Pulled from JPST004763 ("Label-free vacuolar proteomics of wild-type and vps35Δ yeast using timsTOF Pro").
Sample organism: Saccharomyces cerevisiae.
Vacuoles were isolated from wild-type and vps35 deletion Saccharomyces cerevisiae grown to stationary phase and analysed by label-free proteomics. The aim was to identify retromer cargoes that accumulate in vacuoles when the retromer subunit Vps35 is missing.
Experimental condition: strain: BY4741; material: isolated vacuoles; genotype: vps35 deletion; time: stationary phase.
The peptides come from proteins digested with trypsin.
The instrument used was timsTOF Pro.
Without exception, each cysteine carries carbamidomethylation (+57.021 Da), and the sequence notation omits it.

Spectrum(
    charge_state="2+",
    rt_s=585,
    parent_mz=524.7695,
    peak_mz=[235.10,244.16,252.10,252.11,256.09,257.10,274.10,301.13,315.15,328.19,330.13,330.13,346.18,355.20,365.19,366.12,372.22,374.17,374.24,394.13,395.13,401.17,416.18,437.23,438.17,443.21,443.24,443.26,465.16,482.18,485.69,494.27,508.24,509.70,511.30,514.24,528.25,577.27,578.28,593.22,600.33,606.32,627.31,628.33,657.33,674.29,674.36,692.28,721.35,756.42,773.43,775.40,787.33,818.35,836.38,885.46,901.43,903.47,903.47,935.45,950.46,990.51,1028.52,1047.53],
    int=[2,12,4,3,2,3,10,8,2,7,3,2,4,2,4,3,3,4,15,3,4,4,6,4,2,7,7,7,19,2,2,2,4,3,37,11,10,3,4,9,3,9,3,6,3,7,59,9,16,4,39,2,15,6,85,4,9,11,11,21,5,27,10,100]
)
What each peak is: y2 (244.16), b3 (328.19), y3-NH3 (355.20), y3 (372.22), int. DDY (394.13), b4 (443.21), y4 (443.26), int. DDYA (465.16), y5 (606.32), y6 (721.35), y7-H2O (818.35), y7 (836.38), y8 (935.45)
What it could be:
- LVDDYAQPK (confidence 0.99)
PTMs: none
Elemental formula: C47H73N11O16
Intensity explained: 28%
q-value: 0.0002
Protein's organism: Saccharomyces cerevisiae
Observed mass: 1047.524 Da